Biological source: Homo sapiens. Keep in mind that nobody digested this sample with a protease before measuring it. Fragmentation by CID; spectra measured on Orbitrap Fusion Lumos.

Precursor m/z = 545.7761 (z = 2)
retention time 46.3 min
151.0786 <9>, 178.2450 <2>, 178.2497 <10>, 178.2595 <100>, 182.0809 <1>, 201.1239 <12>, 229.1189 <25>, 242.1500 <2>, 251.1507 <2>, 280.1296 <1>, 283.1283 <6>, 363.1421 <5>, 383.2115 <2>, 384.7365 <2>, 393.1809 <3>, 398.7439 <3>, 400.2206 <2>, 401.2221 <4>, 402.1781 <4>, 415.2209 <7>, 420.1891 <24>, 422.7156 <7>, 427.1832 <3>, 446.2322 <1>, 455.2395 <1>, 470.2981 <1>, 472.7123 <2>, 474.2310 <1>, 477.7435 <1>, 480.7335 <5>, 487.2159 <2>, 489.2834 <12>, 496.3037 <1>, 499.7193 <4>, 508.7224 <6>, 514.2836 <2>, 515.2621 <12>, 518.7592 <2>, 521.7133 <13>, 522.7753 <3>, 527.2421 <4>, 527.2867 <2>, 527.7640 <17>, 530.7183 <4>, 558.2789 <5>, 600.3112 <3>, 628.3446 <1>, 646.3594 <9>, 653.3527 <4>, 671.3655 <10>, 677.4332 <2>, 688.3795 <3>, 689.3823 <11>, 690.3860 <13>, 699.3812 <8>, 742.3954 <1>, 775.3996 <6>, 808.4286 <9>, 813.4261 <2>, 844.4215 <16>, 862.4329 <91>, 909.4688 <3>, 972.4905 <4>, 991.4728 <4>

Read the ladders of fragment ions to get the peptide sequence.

The precursor's neutral mass is 1089.538 Da, given m/z 545.7761 and charge 2+.

y fragments, read from the C-terminus, starting with one water and one proton (19.018):
y1 182.0809: +163.0631 = Y
y2 283.1283: +101.0474 = T
y3 420.1891: +137.0608 = H
y5 646.3594: +226.1703 = possibly L/I + L/I
y6 775.3996: +129.0402 = E
y7 862.4329: +87.0333 = S
y8 991.4728: +129.0399 = E
MH+ minus the last y ion: 99.07 = V

b ions: N-terminus first, starting mass one proton (1.007):
b2 229.1189: +228.1116 = a gap consistent with D + L/I, or E + V, or M + P
b(n) 558.2789: +329.1600 = a gap, left open
b(n) 671.3655: +113.0866 = L/I
b(n) 808.4286: +137.0631 = H
b(n) 909.4688: +101.0402 = T
Step from the last b ion to MH+ less water: 163.07 = Y

The complement of y 646.3594 lies 113.09 from b 558.2789: L/I

Assigned peptide VESELLHTY, theoretical mass 1089.534 Da. The steps do not tell L from I, so the letters chosen there are not shown by the ladders.

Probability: 99%
What each peak is:
| m/z | ion |
|---|---|
| 182.0809 | y1 |
| 201.1239 | a2 |
| 229.1189 | b2 |
| 251.1507 | int. LH |
| 283.1283 | y2 |
| 402.1781 | y3-H2O |
| 420.1891 | y3 |
| 422.7156 | y7-H2O^2 |
| 427.1832 | b4-H2O |
| 446.2322 | b8-H2O^2 |
| 455.2395 | b8^2 |
| 515.2621 | y4-H2O |
| 558.2789 | b5 |
| 628.3446 | y5-H2O |
| 646.3594 | y5 |
| 653.3527 | b6-H2O |
| 671.3655 | b6 |
| 775.3996 | y6 |
| 808.4286 | b7 |
| 844.4215 | y7-H2O |
| 862.4329 | y7 |
| 909.4688 | b8 |
| 991.4728 | y8 |